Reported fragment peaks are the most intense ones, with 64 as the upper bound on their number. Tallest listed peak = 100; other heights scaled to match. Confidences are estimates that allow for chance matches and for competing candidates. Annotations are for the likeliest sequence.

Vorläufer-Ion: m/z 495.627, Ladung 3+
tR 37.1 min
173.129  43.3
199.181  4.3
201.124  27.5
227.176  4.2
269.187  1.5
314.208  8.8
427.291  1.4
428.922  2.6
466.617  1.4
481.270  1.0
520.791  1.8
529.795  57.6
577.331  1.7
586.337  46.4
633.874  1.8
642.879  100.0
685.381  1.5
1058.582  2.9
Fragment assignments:
685.381,y5+
481.270,y7++ +YI
1058.582,y8+ +P
529.795,y8++
586.337,y9++ +L
642.879,y10++ +I
428.922,y10+++
466.617,y11+++ +L
201.124,b2+ +SL
314.208,b3+ +I
427.291,b4+ +L
173.129,a2+
199.181,internal LI-CO
227.176,internal LI
First choice: SLILPYIHKLC[Carbamidomethyl]K (0.90)
Mods: carbamidomethylation on C11
Molecular formula: C70H117N17O16S
Calculated mass: 1483.8585 Da
Share of listed intensity explained: 98%
Cleavages seen: 6 of 11
Measured neutral mass: 1483.859 Da
Order not fixed by the main ion series: Y6-I7, H8-K12

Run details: Sample details: run type: standard. Frag. method: HCD. No biological sample was used; the peptides were synthesised.